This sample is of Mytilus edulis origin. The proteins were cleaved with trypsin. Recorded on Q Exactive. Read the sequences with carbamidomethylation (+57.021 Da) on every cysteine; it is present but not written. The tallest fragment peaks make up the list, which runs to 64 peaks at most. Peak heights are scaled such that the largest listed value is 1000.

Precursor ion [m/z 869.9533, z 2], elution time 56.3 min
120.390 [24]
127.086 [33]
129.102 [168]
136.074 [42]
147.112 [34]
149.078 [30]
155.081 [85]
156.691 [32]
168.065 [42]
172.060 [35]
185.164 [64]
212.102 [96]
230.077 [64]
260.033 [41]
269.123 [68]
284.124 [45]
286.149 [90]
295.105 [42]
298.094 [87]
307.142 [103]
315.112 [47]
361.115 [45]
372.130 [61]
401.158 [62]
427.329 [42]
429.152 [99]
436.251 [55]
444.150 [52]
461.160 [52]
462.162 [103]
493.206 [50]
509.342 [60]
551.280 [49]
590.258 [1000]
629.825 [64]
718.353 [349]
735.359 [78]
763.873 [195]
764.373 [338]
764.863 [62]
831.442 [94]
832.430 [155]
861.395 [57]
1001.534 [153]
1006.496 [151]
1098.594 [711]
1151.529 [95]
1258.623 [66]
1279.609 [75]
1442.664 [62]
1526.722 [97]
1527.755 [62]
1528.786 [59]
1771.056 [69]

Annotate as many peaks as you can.
147.112 -> y1, 307.142 -> y2, 493.206 -> y4, 590.258 -> y5, 718.353 -> y6, 831.442 -> y7, 1001.534 -> y9, 1098.594 -> y10, 1258.623 -> y11, 735.359 -> y13++, 763.873 -> y14++, 129.102 -> y1-H2O, 185.164 -> a2, 127.086 -> GP-CO internal, 155.081 -> GP internal, 212.102 -> PN internal, 269.123 -> GPN internal, 284.124 -> PGE internal, 315.112 -> CPG internal, 372.130 -> PNC internal, 429.152 -> GPNC internal, 444.150 -> PGEC internal, 509.342 -> PGIIK internal, 764.373 -> y14++ isotope

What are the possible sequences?
LVGPNCPGIIKPGECK, 99%